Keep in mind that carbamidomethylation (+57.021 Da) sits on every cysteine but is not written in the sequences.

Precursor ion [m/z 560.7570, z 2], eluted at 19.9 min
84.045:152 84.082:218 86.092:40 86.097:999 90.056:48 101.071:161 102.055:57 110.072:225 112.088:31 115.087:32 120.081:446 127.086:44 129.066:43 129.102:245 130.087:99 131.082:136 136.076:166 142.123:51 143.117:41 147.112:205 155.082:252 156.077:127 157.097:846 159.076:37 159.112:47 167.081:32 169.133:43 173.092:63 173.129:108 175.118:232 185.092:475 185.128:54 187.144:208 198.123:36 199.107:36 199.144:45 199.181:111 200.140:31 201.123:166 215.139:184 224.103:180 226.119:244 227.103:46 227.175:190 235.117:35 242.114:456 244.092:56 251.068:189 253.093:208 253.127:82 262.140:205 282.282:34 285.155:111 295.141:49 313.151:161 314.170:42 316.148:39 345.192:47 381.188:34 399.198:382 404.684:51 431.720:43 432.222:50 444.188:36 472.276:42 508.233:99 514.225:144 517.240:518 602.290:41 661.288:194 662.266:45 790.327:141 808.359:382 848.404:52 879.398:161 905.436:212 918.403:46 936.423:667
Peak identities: 157.097: a2 | 936.423: y8 | 517.240: y9²⁺ | 185.092: b2 | 242.114: b3 | 120.081: F immonium | 399.198: y3 | 808.359: y6 | 155.082: int(PG) | 129.102: y1-H2O | 226.119: int(PGA) | 110.072: H immonium | 84.082: K-NH3 immonium | 253.093: int(DH) | 147.112: y1 | 262.140: y2 | 661.288: y5 | 224.103: b3-H2O | 313.151: b4 | 101.071: int(GA-CO) | 879.398: y7 | 514.225: y4 | 285.155: a4 | 508.233: y9-H2O²⁺ | 130.087: y1-NH3 | 404.684: y6²⁺ | 295.141: b4-H2O | 918.403: y8-H2O | 127.086: int(PG-CO) | 129.066: int(GA) | 381.188: y3-H2O | 167.081: b2-H2O
Sequence: SPGAFFDHDK - 0.99
Intensity explained: 62% | Backbone bonds with an ion: 9 of 9 | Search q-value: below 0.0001 | Organism: Myxococcus xanthus | Neutral mass: 1119.499 Da | Order not fixed by the main ion series: none

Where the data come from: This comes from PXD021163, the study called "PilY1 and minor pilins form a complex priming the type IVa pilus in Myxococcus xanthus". Organism(s): Myxococcus xanthus DK 1622. The sample: strain: DK1622 derivative. Protease for the digest: trypsin. Spectra were acquired on Q Exactive.